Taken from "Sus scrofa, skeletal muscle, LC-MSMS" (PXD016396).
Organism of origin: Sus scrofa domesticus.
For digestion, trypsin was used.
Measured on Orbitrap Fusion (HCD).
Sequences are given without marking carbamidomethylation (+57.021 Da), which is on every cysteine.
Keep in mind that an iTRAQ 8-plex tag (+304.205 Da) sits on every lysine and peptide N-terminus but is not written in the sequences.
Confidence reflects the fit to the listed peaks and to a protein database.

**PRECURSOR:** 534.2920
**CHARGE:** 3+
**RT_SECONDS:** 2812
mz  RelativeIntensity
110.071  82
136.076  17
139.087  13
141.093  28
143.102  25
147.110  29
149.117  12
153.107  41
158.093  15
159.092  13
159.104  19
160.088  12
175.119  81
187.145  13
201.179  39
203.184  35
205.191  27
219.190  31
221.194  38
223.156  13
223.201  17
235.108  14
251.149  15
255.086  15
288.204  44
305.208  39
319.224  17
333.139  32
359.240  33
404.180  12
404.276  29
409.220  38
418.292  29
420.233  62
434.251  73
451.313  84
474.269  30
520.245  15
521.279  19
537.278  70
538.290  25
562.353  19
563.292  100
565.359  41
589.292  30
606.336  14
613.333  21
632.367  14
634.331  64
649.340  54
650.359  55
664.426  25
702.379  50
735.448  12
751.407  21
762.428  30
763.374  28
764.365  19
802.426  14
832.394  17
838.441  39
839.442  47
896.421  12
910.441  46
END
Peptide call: DTQIHLDDALR [doubtful]; else DTQLHLDDAIR [doubtful]; else DTQLHLDDALR [doubtful]
These differ only by I and L, which have the same mass.
Observed mass: 1599.854 Da
Peak labels for the leading candidate:
m/z 110.07: imm H
m/z 158.09: y1-NH3
m/z 175.12: y1
m/z 288.20: y2
m/z 359.24: y3
m/z 420.23: b1
m/z 474.27: y4
m/z 521.28: b2
m/z 589.29: y5
m/z 649.34: b3
m/z 702.38: y6
m/z 762.43: b4
m/z 839.44: y7
Probable second peptide in the scan: EEAESTLQSFR, 3+, precursor 534.27. Ions: y3 409.22, y4 537.28, b3 634.33, y5 650.36, y6 751.41, b4 763.37, y7 838.44